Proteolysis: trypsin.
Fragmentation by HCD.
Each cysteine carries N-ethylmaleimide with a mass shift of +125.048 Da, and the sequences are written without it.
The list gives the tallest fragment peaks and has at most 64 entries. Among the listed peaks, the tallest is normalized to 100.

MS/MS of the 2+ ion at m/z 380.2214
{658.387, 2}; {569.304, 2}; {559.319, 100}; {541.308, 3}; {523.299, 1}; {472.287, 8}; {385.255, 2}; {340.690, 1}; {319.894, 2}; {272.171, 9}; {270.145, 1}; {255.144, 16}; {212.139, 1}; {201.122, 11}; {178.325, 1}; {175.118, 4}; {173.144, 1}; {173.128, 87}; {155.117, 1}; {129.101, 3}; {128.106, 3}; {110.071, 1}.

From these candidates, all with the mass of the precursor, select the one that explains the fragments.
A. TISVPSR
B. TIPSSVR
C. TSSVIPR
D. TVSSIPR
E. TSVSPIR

TVSSIPR, choice D. b and y ions with a match: 2 for A, 2 for B, 4 for C, 7 for D and 4 for E.

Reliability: 99%
Annotation:
- 173.128: a2
- 175.118: y1
- 201.122: b2
- 255.144: y2-NH3
- 270.145: b3-H2O
- 272.171: y2
- 385.255: y3
- 472.287: y4
- 541.308: y5-H2O
- 559.319: y5
- 658.387: y6